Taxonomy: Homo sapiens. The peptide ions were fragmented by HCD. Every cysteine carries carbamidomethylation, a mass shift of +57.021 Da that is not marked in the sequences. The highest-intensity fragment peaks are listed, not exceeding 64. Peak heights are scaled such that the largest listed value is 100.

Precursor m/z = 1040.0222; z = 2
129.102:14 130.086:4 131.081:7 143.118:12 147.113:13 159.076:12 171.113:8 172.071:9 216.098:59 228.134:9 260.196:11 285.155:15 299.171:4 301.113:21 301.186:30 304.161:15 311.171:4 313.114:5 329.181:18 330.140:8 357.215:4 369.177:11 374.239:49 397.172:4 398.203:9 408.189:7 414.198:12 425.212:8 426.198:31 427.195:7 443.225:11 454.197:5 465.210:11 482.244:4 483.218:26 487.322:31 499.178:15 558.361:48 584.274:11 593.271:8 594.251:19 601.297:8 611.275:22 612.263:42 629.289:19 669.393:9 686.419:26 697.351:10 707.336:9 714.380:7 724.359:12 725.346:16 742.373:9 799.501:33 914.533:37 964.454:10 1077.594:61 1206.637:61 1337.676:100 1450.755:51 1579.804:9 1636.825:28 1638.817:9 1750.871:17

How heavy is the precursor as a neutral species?
It is 2078.030 Da, since (m/z − 1.00728) × 2 gives that value.

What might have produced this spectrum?
SAGLNGEIMEYDLQALNIK [0.99]

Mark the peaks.
129.102 is y(1)-H2O, 130.086 is y(1)-NH3, 131.081 is a(2), 143.118 is internal GL-CO, 147.113 is y(1), 159.076 is b(2), 171.113 is internal GL, 172.071 is internal NG, 216.098 is b(3), 228.134 is internal LN, 260.196 is y(2), 285.155 is internal GLN, 299.171 is internal ALN, 301.113 is internal NGE, 301.186 is a(4), 311.171 is b(4)-H2O, 329.181 is b(4), 357.215 is y(3)-NH3, 374.239 is y(3), 414.198 is internal LNGE, 425.212 is b(5)-H2O, 426.198 is b(5)-NH3, 443.225 is b(5), 483.218 is b(6)-NH3, 487.322 is y(4), 558.361 is y(5), 601.297 is a(7), 611.275 is b(7)-H2O, 612.263 is b(7)-NH3, 629.289 is b(7), 669.393 is y(6)-NH3, 686.419 is y(6), 714.380 is a(8), 724.359 is b(8)-H2O, 725.346 is b(8)-NH3, 742.373 is b(8), 799.501 is y(7), 914.533 is y(8), 1077.594 is y(9), 1206.637 is y(10), 1337.676 is y(11), 1450.755 is y(12), 1579.804 is y(13), 1636.825 is y(14), 1750.871 is y(15)